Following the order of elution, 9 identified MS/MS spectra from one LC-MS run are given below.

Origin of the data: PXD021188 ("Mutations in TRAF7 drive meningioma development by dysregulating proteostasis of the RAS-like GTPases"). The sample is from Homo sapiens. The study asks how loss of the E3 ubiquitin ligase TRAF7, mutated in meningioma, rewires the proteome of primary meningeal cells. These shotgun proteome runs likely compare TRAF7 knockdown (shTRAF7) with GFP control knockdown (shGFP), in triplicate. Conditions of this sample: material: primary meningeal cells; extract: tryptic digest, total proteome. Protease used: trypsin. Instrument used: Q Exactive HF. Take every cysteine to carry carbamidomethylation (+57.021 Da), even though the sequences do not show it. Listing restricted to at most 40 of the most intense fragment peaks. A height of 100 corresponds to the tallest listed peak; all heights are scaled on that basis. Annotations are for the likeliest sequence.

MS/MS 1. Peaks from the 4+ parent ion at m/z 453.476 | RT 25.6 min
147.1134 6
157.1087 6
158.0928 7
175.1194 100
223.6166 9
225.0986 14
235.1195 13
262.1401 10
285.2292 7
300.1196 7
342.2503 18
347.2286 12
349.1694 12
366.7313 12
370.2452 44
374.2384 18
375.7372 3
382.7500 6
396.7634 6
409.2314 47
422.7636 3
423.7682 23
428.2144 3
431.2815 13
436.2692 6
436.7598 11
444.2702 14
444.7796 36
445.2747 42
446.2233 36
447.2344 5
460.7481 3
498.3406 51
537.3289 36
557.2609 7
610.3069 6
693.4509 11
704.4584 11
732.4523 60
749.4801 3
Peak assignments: 147.1134 = y1, 262.1401 = y2, 349.1694 = y3, 446.2233 = y4, 223.6166 = y4++, 225.0986 = b2, 460.7481 = b8++, 428.2144 = y4-H2O, 557.2609 = y5-NH3, 610.3069 = b11-H2O++
Rank 1: HSHKPHPVETSQPSDK
Confidence: 0.90
Calculated mass: 1809.8758 Da
Species: Homo sapiens
Precursor neutral mass: 1809.875 Da
Order not shown by the fragments: H1-S2, H3-V8, E9-Q12

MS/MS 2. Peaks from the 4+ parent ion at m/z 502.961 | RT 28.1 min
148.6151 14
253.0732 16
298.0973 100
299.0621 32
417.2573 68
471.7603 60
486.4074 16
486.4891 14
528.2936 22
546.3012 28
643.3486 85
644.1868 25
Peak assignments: 417.2573 = y3, 546.3012 = y4, 643.3486 = y5, 298.0973 = b2, 644.1868 = b5, 528.2936 = y4-H2O
Rank 1: CHCGEPEHEETPENRK
Confidence: 0.90
Calculated mass: 2007.8163 Da
Species: Homo sapiens
Precursor neutral mass: 2007.815 Da
Order not shown by the fragments: C1-H2, C3-E5, P6-T11, N14-K16

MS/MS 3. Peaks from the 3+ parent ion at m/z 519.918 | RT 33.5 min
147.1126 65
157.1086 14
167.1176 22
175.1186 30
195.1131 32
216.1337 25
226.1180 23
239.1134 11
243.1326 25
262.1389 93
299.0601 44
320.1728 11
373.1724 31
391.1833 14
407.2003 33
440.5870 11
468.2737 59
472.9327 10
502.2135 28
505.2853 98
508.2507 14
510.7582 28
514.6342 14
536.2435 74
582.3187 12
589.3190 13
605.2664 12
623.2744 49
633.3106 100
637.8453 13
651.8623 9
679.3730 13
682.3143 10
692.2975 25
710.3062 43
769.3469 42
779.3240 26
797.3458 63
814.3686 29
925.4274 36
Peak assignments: 147.1126 = y1, 262.1389 = y2, 633.3106 = y5, 623.2744 = b6, 710.3062 = b7, 797.3458 = b8, 925.4274 = b9, 508.2507 = y9-NH3++, 605.2664 = b6-H2O, 692.2975 = b7-H2O, 779.3240 = b8-H2O, 682.3143 = a7, 769.3469 = a8, 216.1337 = int. SK, 243.1326 = int. EL
Rank 1: DHSSVPSSKEELDK
Confidence: 0.85
Calculated mass: 1556.7318 Da
Species: Homo sapiens
Precursor neutral mass: 1556.732 Da
Order not shown by the fragments: D1-P6, E10-L12

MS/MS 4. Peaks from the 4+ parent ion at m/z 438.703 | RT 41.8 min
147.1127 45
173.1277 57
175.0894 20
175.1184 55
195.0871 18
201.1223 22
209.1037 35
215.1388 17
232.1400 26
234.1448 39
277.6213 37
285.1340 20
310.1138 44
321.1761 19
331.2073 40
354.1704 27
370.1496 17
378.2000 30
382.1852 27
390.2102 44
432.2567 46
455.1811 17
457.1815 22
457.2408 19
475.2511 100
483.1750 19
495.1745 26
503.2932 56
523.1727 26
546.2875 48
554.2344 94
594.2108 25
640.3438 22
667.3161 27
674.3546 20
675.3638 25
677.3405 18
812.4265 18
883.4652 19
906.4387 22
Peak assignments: 175.1184 = y1, 390.2102 = y3, 503.2932 = y4, 640.3438 = y5, 812.4265 = y7, 883.4652 = y8
Rank 1: ACDGNVDHAATHITNR
Confidence: 0.90
Calculated mass: 1750.7805 Da
Species: Homo sapiens
Precursor neutral mass: 1750.783 Da
Order not shown by the fragments: A1-H8, A10-T11, T14-N15
Apparently also in the isolation window: PFHGDIQCGGHAPGSSK [z=4] - 147.1127 = y1, 234.1448 = y2, 321.1761 = y3, 382.1852 = b3, 475.2511 = y5, 546.2875 = y6, 554.2344 = b5, 667.3161 = b6

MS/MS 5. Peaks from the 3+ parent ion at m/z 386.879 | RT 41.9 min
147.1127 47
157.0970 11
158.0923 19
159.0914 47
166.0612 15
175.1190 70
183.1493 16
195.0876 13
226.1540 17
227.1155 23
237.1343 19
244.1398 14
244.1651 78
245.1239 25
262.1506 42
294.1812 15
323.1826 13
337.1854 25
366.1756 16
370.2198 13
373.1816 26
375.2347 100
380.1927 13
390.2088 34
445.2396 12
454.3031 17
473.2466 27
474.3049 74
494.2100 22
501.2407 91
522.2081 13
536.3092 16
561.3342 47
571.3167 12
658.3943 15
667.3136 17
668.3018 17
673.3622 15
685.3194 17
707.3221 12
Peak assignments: 175.1190 = y1, 262.1506 = y2, 375.2347 = y3, 474.3049 = y4, 561.3342 = y5, 658.3943 = y6, 244.1398 = b2, 373.1816 = b3, 501.2407 = b4, 685.3194 = b6, 158.0923 = y1-NH3, 245.1239 = y2-NH3, 227.1155 = b2-NH3, 667.3136 = b6-H2O, 668.3018 = b6-NH3, 473.2466 = a4
Rank 1: SREQPSVLSR
Confidence: 0.99
Calculated mass: 1157.6153 Da
Species: Homo sapiens
Precursor neutral mass: 1157.615 Da
Order not shown by the fragments: S1-R2

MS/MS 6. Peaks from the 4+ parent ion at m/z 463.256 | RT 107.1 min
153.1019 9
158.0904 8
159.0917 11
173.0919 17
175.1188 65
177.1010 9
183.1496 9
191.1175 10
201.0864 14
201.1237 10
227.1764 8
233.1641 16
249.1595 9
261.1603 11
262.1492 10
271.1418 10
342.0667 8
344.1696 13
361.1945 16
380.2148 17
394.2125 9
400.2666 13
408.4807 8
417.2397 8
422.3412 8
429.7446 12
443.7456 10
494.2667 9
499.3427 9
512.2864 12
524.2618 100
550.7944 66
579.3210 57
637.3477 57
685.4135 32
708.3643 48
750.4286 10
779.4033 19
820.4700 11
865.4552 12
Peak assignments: 175.1188 = y1, 361.1945 = y2, 524.2618 = y3, 637.3477 = y4, 750.4286 = y5, 865.4552 = y6, 394.2125 = b8++, 443.7456 = b9++, 550.7944 = b11++, 158.0904 = y1-NH3, 344.1696 = y2-NH3, 227.1764 = int. LL, 159.0917 = imm. W
Rank 1: RRGSSGSVVVDLLYWR
Confidence: 0.99
Calculated mass: 1848.9959 Da
Species: Homo sapiens
Precursor neutral mass: 1848.995 Da
Order not shown by the fragments: R1-V8

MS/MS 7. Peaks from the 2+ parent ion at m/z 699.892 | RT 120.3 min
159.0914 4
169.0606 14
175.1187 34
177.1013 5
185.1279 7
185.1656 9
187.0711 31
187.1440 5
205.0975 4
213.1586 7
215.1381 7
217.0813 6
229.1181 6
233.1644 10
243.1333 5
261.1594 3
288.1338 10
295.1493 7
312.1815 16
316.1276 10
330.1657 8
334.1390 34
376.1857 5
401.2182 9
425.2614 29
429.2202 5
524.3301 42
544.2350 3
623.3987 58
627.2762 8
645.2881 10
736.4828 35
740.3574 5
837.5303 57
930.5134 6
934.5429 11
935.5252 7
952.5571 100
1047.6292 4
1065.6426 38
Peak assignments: 175.1187 = y1, 312.1815 = y2, 425.2614 = y3, 524.3301 = y4, 623.3987 = y5, 736.4828 = y6, 837.5303 = y7, 952.5571 = y8, 1065.6426 = y9, 187.0711 = b2, 334.1390 = b3, 295.1493 = y2-NH3, 934.5429 = y8-H2O, 935.5252 = y8-NH3, 1047.6292 = y9-H2O, 169.0606 = b2-H2O, 316.1276 = b3-H2O, 544.2350 = b5-H2O, 645.2881 = b6-H2O, 177.1013 = int. GF-CO, 185.1656 = int. LV-CO, 187.1440 = int. TL-CO, 205.0975 = int. GF, 213.1586 = int. LV, 215.1381 = int. TL, 217.0813 = int. DT, 229.1181 = int. LD, 233.1644 = int. FL-CO, 261.1594 = int. FL, 330.1657 = int. LDT, 376.1857 = int. FLD
Rank 1: EGFLDTLVVLHR
Confidence: 0.99
Calculated mass: 1397.7667 Da
Precursor neutral mass: 1397.769 Da
Order not shown by the fragments: E1-G2

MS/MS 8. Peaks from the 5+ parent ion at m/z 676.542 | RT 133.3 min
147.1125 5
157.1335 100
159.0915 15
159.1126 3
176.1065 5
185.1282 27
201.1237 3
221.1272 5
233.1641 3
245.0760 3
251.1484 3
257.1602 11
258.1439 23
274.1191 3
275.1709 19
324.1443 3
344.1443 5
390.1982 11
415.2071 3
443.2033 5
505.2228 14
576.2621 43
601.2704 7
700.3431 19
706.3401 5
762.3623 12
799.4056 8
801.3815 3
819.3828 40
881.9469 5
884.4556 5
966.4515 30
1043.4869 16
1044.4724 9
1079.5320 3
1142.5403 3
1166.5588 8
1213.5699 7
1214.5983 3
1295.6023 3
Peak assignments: 147.1125 = y1, 275.1709 = y2, 390.1982 = y3, 505.2228 = y4, 576.2621 = y5, 762.3623 = y7, 819.3828 = y8, 966.4515 = y9, 1079.5320 = y10, 1166.5588 = y11, 1295.6023 = y12, 185.1282 = b2, 884.4556 = b9, 257.1602 = y2-H2O, 258.1439 = y2-NH3, 157.1335 = a2, 201.1237 = int. SL, 245.0760 = int. ED, 251.1484 = int. HL, 324.1443 = int. WH, 344.1443 = int. VED, 443.2033 = int. FTGH, 159.0915 = imm. W
Rank 1: AIFTGHSAVVEDVAWHLLHESLFGSVADDQK
Confidence: 0.90
Calculated mass: 3377.6681 Da
Species: Homo sapiens
Precursor neutral mass: 3377.674 Da
Order not shown by the fragments: A1-I2, F3-V9, V10-H19, S25-V26

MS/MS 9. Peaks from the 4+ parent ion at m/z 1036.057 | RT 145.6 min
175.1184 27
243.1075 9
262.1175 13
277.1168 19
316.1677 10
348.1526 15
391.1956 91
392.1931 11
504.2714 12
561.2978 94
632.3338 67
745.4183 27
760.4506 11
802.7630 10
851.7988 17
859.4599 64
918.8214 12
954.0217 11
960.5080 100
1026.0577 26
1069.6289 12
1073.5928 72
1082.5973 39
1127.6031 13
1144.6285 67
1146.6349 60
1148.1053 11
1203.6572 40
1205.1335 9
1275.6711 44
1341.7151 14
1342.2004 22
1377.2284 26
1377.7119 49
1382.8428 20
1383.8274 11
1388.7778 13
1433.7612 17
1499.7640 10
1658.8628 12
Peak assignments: 175.1184 = y1, 391.1956 = y3, 504.2714 = y4, 561.2978 = y5, 632.3338 = y6, 745.4183 = y7, 859.4599 = y8, 960.5080 = y9, 1073.5928 = y10, 1144.6285 = y11, 1275.6711 = y12, 1069.6289 = b9, 1382.8428 = b12, 760.4506 = b13++, 954.0217 = b16++, 1026.0577 = b18++, 1082.5973 = b19++, 1146.6349 = b20++, 1203.6572 = b21++, 802.7630 = b21+++, 851.7988 = b22+++, 1341.7151 = b23++, 1377.2284 = b24++, 1433.7612 = b25++, 1127.6031 = y11-NH3, 243.1075 = int. QN, 262.1175 = int. NF, 277.1168 = int. FE, 316.1677 = int. ALM, 348.1526 = int. FEA
Rank 1: IYEVVRPLVSLLHLNCSGLQNFEALMALTNLAGISER
Confidence: 0.99
Calculated mass: 4140.1864 Da
Species: Homo sapiens
Precursor neutral mass: 4140.199 Da
Order not shown by the fragments: I1-V9, S10-L12, L14-C16, S17-G18, S35-E36